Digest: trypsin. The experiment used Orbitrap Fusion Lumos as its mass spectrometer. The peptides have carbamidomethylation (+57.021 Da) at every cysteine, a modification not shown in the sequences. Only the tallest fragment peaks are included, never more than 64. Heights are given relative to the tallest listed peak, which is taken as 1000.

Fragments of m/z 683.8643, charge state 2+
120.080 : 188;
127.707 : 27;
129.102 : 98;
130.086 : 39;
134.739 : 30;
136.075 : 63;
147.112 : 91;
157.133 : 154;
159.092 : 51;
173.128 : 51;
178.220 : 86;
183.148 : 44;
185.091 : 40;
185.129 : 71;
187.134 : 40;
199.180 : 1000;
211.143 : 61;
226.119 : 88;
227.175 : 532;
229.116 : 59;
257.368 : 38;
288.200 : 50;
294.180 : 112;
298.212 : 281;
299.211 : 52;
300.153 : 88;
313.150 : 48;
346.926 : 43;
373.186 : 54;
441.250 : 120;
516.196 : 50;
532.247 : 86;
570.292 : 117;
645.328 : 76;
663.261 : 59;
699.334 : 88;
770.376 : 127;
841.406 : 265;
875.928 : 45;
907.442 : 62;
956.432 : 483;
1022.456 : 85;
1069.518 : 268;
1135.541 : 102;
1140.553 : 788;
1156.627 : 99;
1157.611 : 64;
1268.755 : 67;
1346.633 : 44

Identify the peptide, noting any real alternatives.
LIALDAAEEFFK
Confidence in the match: 0.99

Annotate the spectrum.
imm. F at 120.080; y1-H2O at 129.102; y1-NH3 at 130.086; y1 at 147.112; internal IA-CO at 157.133; internal IA at 185.129; a2 at 199.180; b2 at 227.175; internal LD at 229.116; y2 at 294.180; b3 at 298.212; internal ALD at 300.153; y3 at 441.250; y4 at 570.292; y5 at 699.334; y6 at 770.376; y7 at 841.406; y8 at 956.432; y9 at 1069.518; y10 at 1140.553